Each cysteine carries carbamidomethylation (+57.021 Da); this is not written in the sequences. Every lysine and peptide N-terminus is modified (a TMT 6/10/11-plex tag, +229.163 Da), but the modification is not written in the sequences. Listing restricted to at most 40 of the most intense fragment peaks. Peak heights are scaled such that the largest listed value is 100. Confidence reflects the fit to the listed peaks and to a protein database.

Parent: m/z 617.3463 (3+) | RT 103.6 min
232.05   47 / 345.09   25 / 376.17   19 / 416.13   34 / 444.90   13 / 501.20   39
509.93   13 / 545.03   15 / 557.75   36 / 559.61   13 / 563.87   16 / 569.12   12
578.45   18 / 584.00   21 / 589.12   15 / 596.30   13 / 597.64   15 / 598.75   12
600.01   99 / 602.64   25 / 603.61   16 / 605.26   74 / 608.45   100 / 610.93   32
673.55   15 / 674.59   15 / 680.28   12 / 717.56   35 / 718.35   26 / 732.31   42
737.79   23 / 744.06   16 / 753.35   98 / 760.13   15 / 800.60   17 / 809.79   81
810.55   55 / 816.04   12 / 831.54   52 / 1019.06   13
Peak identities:
mz,ion
232.05,y2
345.09,y3
416.13,y4
509.93,y10++
559.61,y11++
732.31,b4
831.54,b5
444.90,b6++
589.12,b9++
717.56,b11++
753.35,b12++
809.79,b13++
Best hit: ILLYVGSDSQEALGR (confident, 99%)
Modifications: only the fixed ones; Monoisotopic mass: 1849.0148 Da; Mass error: +1.2 ppm; Intensity explained: 37%; Cleavages seen: 7 of 14; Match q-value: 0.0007; Source protein: Biotin--protein ligase (HLCS, P50747); Position in protein: 164-178; Protein's organism: Homo sapiens; Precursor neutral mass: 1849.017 Da; Specificity: one end was not made by the enzyme

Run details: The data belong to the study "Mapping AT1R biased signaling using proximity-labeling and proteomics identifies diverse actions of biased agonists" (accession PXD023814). Sample organism: Homo sapiens. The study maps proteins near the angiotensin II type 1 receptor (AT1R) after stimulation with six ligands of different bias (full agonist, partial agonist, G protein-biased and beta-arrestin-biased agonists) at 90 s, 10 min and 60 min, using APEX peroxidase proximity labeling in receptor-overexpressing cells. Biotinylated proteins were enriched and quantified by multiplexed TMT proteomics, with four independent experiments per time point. Sample conditions: material: cells (streptavidin-enriched proximity-labeled proteins); genotype: doxycycline-inducible AT1R-APEX overexpression; extract: biotin-streptavidin enrichment; method: TMT multiplexed labeling, Orbitrap. Proteolysis: trypsin. The spectra were recorded with CID fragmentation. Fragments were measured at unit resolution, so match them within 0.5 m/z.